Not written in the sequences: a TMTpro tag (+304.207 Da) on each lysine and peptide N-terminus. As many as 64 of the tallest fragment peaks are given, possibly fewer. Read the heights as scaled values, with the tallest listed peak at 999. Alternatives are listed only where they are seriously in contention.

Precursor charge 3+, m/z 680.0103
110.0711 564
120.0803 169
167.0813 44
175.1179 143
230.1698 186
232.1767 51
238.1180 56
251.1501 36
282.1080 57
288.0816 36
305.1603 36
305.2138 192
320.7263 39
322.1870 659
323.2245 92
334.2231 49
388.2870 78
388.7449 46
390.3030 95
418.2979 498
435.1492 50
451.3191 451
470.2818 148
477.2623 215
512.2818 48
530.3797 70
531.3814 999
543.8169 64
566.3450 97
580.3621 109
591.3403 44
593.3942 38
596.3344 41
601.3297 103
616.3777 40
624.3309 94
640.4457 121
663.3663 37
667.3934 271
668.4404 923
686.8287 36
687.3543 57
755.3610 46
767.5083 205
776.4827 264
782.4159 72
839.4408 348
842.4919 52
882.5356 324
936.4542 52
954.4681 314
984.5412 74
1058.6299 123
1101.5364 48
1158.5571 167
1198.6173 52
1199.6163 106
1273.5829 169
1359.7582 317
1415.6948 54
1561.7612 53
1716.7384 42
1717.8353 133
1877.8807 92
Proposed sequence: GDFPW[Dioxidation]DDKDFR, 0.40
Observed mass: 2037.009 Da
Labelled peaks: 175.1179 (y1 +R) | 322.1870 (y2 +F) | 984.5412 (y5 +DKD) | 1561.7612 (y9) | 477.2623 (b2 +GD) | 624.3309 (b3 +F) | 305.1603 (y2-17) | 596.3344 (a3) | 120.0803 (F immonium) | 305.2138 (tag ion)

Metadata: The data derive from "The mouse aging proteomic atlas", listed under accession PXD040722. This one is from Mus musculus. Cleaved with trypsin. Which instrument? Orbitrap Fusion Lumos.